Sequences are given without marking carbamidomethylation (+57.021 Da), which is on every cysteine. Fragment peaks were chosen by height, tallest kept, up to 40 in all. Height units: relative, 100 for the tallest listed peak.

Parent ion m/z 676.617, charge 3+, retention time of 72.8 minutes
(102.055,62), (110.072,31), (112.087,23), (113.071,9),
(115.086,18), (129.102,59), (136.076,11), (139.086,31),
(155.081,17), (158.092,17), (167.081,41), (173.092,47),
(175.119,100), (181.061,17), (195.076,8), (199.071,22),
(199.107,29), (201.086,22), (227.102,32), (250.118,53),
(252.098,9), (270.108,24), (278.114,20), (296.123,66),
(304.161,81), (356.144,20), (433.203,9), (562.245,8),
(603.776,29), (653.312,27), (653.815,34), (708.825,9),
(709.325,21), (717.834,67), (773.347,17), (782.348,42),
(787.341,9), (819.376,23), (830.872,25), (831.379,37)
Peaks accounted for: 175.119 = y_1, 304.161 = y_2, 433.203 = y_3, 562.245 = y_4, 819.376 = y_6, 603.776 = y_9 2+, 653.312 = y_10 2+, 717.834 = y_11 2+, 782.348 = y_12 2+, 830.872 = y_13 2+, 201.086 = b_2, 158.092 = y_1-NH3, 708.825 = y_11-H2O 2+, 709.325 = y_11-NH3 2+, 773.347 = y_12-H2O 2+, 270.108 = b_3-H3PO4, 173.092 = a_2, 199.107 = internal-PE-CO, 227.102 = internal-PE, 356.144 = internal-PEE, 102.055 = imm(E), 112.087 = imm(R-NH3), 653.815 = y_10 2+ M+1, 831.379 = y_13 2+ M+1
Candidate: AES(ph)PEEVACRKEEEER
Probability: 0.99
Molecular formula: C77H127N24O36PS
Matched intensity: 66%
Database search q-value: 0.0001
Taxon: Homo sapiens

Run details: The sample comes from Homo sapiens. Sample details: health: multiple myeloma; strain: MM.1S; extract: phosphopeptide enrichment (Fe3+-IMAC). Digestion enzyme: trypsin. Peptides were fragmented with HCD and the spectra were recorded on Q Exactive Plus.